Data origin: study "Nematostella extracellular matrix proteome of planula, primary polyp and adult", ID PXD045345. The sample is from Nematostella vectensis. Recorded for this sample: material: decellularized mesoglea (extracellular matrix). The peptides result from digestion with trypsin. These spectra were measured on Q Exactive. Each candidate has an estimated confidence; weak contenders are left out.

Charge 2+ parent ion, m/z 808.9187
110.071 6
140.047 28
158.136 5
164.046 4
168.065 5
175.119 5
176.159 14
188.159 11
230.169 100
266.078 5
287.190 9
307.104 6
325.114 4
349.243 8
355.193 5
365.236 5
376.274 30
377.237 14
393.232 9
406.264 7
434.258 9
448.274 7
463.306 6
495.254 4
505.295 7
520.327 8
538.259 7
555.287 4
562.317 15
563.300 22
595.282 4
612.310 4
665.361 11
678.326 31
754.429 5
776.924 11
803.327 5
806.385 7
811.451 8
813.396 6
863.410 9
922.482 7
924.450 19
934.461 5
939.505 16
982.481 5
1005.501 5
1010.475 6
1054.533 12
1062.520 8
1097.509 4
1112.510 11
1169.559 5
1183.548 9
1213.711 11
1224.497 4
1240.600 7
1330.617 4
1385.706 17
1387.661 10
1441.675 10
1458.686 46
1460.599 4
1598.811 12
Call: (tmt)-FADDQGFSGSK(tmt)
Reliability: 99%
Chemical formula: C66[13C]8H111N15[15N]2O23
Precursor mass error: -1.2 ppm
Matched intensity: 45%
Backbone bonds with an ion: 10 of 10
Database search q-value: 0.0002
Precursor neutral mass: 1615.823 Da
Stretches of unproven order: none
Annotation: y1 at 376.274 | y2 at 463.306 | y3 at 520.327 | y5 at 754.429 | y6 at 811.451 | y7 at 939.505 | y8 at 1054.533 | y9 at 1169.559 | y10 at 1240.600 | b1 at 377.237 | b2 at 448.274 | b3 at 563.300 | b4 at 678.326 | b5 at 806.385 | b6 at 863.410 | b7 at 1010.475 | b8 at 1097.509 | y7-NH3 at 922.482 | a1 at 349.243 | a7 at 982.481 | tag ion at 230.169